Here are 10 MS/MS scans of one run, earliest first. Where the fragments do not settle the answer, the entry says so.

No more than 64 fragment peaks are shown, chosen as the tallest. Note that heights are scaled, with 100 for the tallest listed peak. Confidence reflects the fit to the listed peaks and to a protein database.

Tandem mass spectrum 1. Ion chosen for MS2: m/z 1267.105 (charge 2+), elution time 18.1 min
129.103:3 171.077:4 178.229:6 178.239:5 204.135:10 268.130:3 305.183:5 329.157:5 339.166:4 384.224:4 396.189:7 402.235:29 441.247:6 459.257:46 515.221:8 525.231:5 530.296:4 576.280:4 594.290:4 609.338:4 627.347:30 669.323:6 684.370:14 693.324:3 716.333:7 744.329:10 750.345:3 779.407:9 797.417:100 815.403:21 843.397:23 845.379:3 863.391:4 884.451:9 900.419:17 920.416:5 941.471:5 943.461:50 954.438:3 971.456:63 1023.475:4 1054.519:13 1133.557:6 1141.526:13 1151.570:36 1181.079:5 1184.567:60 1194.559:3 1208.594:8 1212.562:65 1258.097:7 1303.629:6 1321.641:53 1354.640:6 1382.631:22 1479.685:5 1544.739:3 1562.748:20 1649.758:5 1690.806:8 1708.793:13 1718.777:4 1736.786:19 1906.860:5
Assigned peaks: [(797.42, "y9"), (1212.56, "b14"), (971.46, "b11"), (1184.57, "a14"), (1321.64, "y15"), (943.46, "a11"), (459.26, "y5"), (1151.57, "y13"), (627.35, "y7"), (402.24, "y4"), (843.40, "b9"), (1382.63, "b16"), (815.40, "a9"), (1562.75, "y18"), (1736.79, "b20"), (900.42, "b10"), (684.37, "y8"), (1141.53, "b13"), (1708.79, "a20"), (1054.52, "y12"), (744.33, "b8"), (204.14, "y2"), (779.41, "y9-H2O"), (884.45, "y10"), (515.22, "b5"), (1208.59, "y14"), (1690.81, "y20"), (1258.10, "precursor-H2O^2"), (716.33, "a8"), (396.19, "internal-P[Oxidation]GPAG"), (1354.64, "a16"), (1303.63, "y15-H2O"), (441.25, "y5-H2O"), (1133.56, "y13-H2O"), (305.18, "y3"), (941.47, "y11"), (525.23, "internal-P[Oxidation]GPP[Oxidation]GS"), (329.16, "b3"), (1181.08, "y27^2"), (1479.69, "b17"), (1906.86, "b22"), (1649.76, "b19"), (384.22, "y4-H2O"), (609.34, "y7-H2O"), (171.08, "internal-P[Oxidation]G"), (339.17, "internal-AP[Oxidation]GP"), (530.30, "y6"), (1718.78, "b20-H2O"), (1194.56, "b14-H2O"), (954.44, "b11-NH3"), (268.13, "internal-P[Oxidation]GP"), (129.10, "y1-H2O"), (1544.74, "y18-H2O")]
Rank 1: GDRGETGAVGAP[Oxidation]GAP[Oxidation]GPP[Oxidation]GSP[Oxidation]GPAGPTGK (prob. 75%)

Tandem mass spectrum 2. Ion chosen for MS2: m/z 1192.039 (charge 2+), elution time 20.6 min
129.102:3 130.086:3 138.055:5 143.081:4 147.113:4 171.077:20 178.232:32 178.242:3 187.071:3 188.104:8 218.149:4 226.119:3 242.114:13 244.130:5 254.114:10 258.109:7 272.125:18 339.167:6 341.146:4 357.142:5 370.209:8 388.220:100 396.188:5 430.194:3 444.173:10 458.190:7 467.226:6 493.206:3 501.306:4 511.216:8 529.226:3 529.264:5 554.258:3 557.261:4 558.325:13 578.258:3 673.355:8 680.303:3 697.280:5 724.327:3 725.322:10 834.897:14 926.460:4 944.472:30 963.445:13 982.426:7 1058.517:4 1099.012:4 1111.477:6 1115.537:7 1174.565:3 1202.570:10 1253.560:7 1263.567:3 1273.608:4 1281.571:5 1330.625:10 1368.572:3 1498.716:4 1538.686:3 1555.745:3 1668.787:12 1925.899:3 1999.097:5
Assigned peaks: [(388.22, "y4"), (944.47, "y10"), (171.08, "internal-P[Oxidation]G"), (272.13, "a3"), (834.90, "y19^2"), (558.33, "y6"), (963.45, "y22^2"), (242.11, "internal-P[Oxidation]GA"), (1668.79, "y19"), (444.17, "internal-P[Oxidation]GTDG"), (1330.63, "y15"), (1202.57, "y13"), (673.36, "y7"), (370.21, "y4-H2O"), (1115.54, "y12"), (258.11, "internal-P[Oxidation]GS"), (982.43, "b11"), (458.19, "b5"), (467.23, "internal-P[Oxidation]GPAGA"), (339.17, "internal-P[Oxidation]GPA"), (396.19, "internal-P[Oxidation]GPAG"), (697.28, "b8-H2O"), (357.14, "b4"), (1273.61, "y14"), (926.46, "y10-H2O"), (147.11, "y1"), (501.31, "y5"), (1498.72, "y17"), (1099.01, "y25^2"), (1058.52, "y11"), (218.15, "y2"), (557.26, "internal-P[Oxidation]GTDGI"), (143.08, "internal-P[Oxidation]G-CO"), (529.23, "internal-P[Oxidation]GTP[Oxidation]GS"), (226.12, "internal-GPA"), (187.07, "b2"), (129.10, "y1-H2O"), (430.19, "a5"), (1925.90, "y22"), (1555.75, "y18"), (130.09, "y1-NH3")]
Rank 1: GEP[Oxidation]GTP[Oxidation]GSP[Oxidation]GPAGASGNP[Oxidation]GTDGIP[Oxidation]GAK (prob. 70%)

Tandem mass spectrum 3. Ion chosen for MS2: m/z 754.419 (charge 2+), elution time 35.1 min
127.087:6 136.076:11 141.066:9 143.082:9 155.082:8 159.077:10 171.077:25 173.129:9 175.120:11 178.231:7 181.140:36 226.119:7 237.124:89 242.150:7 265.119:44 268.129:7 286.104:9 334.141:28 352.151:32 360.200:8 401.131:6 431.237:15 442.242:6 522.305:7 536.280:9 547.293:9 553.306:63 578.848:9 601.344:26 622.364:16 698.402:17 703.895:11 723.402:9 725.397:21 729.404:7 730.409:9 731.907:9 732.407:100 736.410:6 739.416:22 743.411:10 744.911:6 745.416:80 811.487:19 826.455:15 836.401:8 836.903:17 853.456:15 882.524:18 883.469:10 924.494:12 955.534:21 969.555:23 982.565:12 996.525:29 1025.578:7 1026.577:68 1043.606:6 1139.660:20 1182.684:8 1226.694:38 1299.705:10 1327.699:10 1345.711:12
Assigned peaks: [(237.12, "a2"), (745.42, "precursor-H2O^2"), (1026.58, "y10-NH3"), (553.31, "y5"), (265.12, "b2"), (1226.69, "y12-NH3"), (181.14, "y1"), (352.15, "b3"), (334.14, "b3-H2O"), (969.56, "y9-NH3"), (955.53, "b9"), (1139.66, "y11-NH3"), (811.49, "y7-NH3"), (882.52, "y8-NH3"), (698.40, "y6-NH3"), (622.36, "y12^2"), (136.08, "Y immonium"), (703.90, "y13^2"), (159.08, "internal-SA"), (1327.70, "b13"), (1299.71, "a13"), (141.07, "internal-SA-H2O"), (536.28, "y5-NH3"), (578.85, "y11^2"), (522.31, "y10^2"), (1043.61, "y10")]
Rank 1: TYSLGSALR[Label:13C(6)]PSTSR[Label:13C(6)] (prob. 90%)
Modifications: a heavy SILAC label on R9 and a heavy SILAC label on R14; Explained intensity: 57%; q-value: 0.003; From protein: Vimentin (VIM, P08670); Organism: Homo sapiens; Residues whose order the peaks leave open: G5-R9, P10-S13

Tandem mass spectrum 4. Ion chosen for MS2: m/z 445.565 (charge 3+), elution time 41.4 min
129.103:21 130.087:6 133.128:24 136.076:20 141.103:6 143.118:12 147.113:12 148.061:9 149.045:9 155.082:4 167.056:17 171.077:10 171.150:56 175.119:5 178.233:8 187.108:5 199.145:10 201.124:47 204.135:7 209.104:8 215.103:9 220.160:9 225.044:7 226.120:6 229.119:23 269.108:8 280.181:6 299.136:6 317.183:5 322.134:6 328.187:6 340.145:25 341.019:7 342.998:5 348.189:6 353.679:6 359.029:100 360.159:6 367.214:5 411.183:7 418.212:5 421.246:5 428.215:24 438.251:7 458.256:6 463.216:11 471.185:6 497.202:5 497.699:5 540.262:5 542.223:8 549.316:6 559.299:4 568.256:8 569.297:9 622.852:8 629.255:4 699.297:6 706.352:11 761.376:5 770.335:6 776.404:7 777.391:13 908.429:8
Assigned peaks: [(171.15, "a2"), (777.39, "y7"), (706.35, "y6"), (199.15, "b2"), (569.30, "y5"), (148.06, "y1"), (908.43, "y8"), (438.25, "y4"), (280.18, "y2"), (353.68, "y6^2"), (367.21, "y3")]
Rank 1: VVDLMAHMASK[Label:2H(4)]E (prob. 99%)
Modifications: a SILAC label on K11; Explained intensity: 19%; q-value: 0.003; From protein: Glyceraldehyde-3-phosphate dehydrogenase (GAPDH, P04406); Organism: Homo sapiens; Residues whose order the peaks leave open: D3-L4

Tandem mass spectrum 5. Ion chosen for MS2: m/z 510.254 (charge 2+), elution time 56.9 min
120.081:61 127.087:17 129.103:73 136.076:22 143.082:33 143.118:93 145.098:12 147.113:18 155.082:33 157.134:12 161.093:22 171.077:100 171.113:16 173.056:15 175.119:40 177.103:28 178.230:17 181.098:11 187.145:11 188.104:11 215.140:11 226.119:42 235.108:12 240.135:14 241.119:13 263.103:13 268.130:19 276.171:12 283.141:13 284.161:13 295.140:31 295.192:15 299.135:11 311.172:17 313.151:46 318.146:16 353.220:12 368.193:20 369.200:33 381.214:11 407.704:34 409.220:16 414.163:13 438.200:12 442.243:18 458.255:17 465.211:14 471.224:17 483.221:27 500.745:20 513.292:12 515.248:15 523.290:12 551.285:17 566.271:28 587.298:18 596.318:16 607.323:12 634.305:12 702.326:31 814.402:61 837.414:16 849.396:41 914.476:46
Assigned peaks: [(143.12, "a2"), (120.08, "F immonium"), (849.40, "y7"), (702.33, "y6"), (136.08, "Y immonium"), (587.30, "y5"), (458.26, "y4"), (171.11, "b2"), (295.19, "y3")]
Rank 1: GLFDEYGSK[Label:2H(4)] (prob. 80%)

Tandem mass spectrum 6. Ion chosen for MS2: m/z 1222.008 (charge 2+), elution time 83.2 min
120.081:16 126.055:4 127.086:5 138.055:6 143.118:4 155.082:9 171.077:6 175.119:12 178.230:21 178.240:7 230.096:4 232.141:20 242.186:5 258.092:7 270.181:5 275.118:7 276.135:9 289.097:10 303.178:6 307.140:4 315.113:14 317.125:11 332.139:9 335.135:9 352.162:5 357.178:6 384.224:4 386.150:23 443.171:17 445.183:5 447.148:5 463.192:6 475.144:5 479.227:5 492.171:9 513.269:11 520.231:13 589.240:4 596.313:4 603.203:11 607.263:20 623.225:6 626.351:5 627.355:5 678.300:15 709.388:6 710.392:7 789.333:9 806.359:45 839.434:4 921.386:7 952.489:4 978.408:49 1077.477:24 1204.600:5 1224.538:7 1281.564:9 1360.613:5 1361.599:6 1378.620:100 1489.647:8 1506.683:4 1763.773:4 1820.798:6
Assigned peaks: [(1378.62, "y13"), (978.41, "y9"), (806.36, "y7"), (1077.48, "y10"), (386.15, "internal-PC[Carbamidomethyl]Q"), (607.26, "y5"), (443.17, "internal-QC[Carbamidomethyl]GP"), (120.08, "F immonium"), (678.30, "y6"), (315.11, "internal-C[Carbamidomethyl]GP"), (520.23, "y4"), (175.12, "y1"), (317.13, "b3-H2O"), (289.10, "internal-QC[Carbamidomethyl]"), (789.33, "y7-NH3"), (1281.56, "y12"), (335.14, "b3"), (155.08, "internal-GP"), (276.14, "internal-FQ"), (1489.65, "y14-NH3"), (258.09, "internal-PC[Carbamidomethyl]"), (921.39, "y8"), (1224.54, "y11"), (303.18, "y2"), (1820.80, "y17"), (623.23, "b5"), (1361.60, "y13-NH3"), (463.19, "b4"), (445.18, "b4-H2O"), (1360.61, "y13-H2O"), (475.14, "internal-C[Carbamidomethyl]GPC[Carbamidomethyl]"), (127.09, "internal-GP-CO"), (1763.77, "y16"), (1506.68, "y14"), (230.10, "internal-PC[Carbamidomethyl]-CO"), (307.14, "a3")]
Rank 1: [Carbamyl]-GSFQC[Carbamidomethyl]GPC[Carbamidomethyl]QPGFVGDQASGC[Carbamidomethyl]QR (prob. 80%)

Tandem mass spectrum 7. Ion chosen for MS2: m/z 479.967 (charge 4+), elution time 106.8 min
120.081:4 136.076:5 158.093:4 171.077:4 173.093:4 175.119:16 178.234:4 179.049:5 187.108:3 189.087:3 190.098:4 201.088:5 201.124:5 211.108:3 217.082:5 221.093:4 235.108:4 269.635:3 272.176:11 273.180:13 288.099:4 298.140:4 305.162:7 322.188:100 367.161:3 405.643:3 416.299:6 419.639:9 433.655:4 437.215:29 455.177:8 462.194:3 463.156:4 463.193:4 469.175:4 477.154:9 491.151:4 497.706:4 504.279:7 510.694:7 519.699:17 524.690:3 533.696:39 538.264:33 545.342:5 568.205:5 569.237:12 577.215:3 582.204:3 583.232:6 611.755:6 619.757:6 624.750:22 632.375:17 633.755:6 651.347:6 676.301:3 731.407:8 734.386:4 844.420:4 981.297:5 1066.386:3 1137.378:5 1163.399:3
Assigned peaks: [(322.19, "y2"), (538.26, "y4"), (437.22, "y3"), (175.12, "y1"), (305.16, "y2-NH3"), (651.35, "y5"), (201.12, "a2"), (734.39, "y6-H2O"), (158.09, "y1-NH3"), (120.08, "F immonium"), (211.11, "b2-H2O"), (1066.39, "b9"), (269.64, "y4^2")]
Rank 1: IDVC[Carbamidomethyl]PENAEVTLTDFR + a calcium ion in place of two protons (+37.947 Da) (site open) (prob. 40%)

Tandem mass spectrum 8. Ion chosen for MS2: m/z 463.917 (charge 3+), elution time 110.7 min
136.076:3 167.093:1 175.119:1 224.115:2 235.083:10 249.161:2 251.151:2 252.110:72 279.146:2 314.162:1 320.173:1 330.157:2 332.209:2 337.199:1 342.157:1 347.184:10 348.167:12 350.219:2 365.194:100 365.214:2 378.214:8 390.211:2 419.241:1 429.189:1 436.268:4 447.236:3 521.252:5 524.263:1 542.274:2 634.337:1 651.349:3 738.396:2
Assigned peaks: [(521.25, "y4"), (390.21, "y3"), (542.27, "b4"), (738.40, "b6-H2O"), (342.16, "b2"), (634.34, "y5"), (167.09, "a1"), (524.26, "b4-H2O"), (429.19, "b3"), (175.12, "y1"), (314.16, "a2")]
Rank 1: [Carbamidomethyl]-HFSLLTIMTNR (prob. 30%); else H[Carbamidomethyl]FSLLTIMTNR (prob. 5%)
The peaks do not settle the modification site.

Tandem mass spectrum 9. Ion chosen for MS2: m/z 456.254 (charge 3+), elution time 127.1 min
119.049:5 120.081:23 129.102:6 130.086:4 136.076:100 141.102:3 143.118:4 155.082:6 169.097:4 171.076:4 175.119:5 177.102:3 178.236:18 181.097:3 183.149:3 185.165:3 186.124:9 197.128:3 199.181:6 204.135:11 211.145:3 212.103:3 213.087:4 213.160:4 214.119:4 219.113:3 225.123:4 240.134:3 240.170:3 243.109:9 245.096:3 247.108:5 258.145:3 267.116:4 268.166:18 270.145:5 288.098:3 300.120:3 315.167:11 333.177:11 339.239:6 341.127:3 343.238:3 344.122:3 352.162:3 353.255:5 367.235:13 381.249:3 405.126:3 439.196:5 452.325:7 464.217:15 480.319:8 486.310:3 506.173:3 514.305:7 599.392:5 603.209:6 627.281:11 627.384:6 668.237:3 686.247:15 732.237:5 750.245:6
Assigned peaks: [(136.08, "Y immonium"), (120.08, "F immonium"), (268.17, "b3"), (464.22, "y3"), (367.24, "internal-PGLV"), (627.28, "y4"), (333.18, "y2"), (315.17, "y2-H2O"), (480.32, "b5"), (514.31, "internal-PGLVF"), (452.33, "a5"), (129.10, "y1-H2O"), (155.08, "internal-PG"), (627.38, "b6"), (599.39, "a6"), (353.26, "a4"), (213.16, "internal-LV"), (130.09, "y1-NH3"), (381.25, "b4"), (185.17, "internal-LV-CO"), (183.15, "a2"), (211.15, "b2"), (240.17, "a3")]
Rank 1: LPGLVFLYME[Carbamidomethyl]K (prob. 70%)

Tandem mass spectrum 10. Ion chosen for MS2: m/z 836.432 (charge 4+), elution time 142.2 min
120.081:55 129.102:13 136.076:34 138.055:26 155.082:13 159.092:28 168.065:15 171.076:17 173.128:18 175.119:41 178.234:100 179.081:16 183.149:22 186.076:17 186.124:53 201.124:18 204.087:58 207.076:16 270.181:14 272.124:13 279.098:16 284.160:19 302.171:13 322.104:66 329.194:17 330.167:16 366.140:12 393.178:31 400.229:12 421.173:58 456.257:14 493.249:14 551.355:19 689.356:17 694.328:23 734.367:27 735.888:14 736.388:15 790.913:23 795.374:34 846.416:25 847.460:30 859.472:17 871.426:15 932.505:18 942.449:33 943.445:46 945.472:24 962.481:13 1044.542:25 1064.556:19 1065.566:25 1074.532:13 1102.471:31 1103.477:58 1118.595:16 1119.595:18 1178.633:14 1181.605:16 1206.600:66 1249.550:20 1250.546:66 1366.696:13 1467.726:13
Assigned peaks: [(120.08, "F immonium"), (186.12, "a2"), (175.12, "y1"), (847.46, "y17^2"), (734.37, "y15^2"), (846.42, "y9"), (1044.54, "y11"), (945.47, "y10"), (790.91, "y16^2"), (932.51, "y19^2"), (329.19, "y3"), (1181.61, "y12"), (1366.70, "y14"), (1467.73, "y15"), (400.23, "y4")]
Rank 1: NVPLSSGSGFIMSEAGLIITNAHVVSSNSAAPGR as its M+2 isotope (prob. 85%); else N[Deamidated]VPLSSGSGFIMSEAGLIITNAHVVSSNSAAPGR as its M+1 isotope (prob. 5%)
A deamidated peptide is hard to tell from a heavier isotope of the unmodified one.
Modifications: none; Explained intensity: 23%; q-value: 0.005; From protein: Serine protease HTRA3 (HTRA3, P83110); Organism: Homo sapiens; Residues whose order the peaks leave open: N1-A15, G16-L17, N21-A22, S26-A30, P32-G33

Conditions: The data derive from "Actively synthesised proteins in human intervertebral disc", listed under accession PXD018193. The biological source of the sample is Homo sapiens. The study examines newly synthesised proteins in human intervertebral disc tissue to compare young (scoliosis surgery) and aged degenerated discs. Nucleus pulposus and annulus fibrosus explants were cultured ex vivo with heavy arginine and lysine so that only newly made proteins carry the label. Experimental condition: material: annulus fibrosus; clinical group: adolescent idiopathic scoliosis (young, non-degenerated); treatment: ex vivo explant culture with heavy arginine and lysine in hypoxia (1% oxygen); time: 7 days; medium: arginine- and lysine-free alpha-MEM with 10% dialysed FBS, Arg6 and Lys4. The enzyme used for digestion was trypsin. Fragmentation by HCD; spectra measured on Orbitrap Fusion Lumos.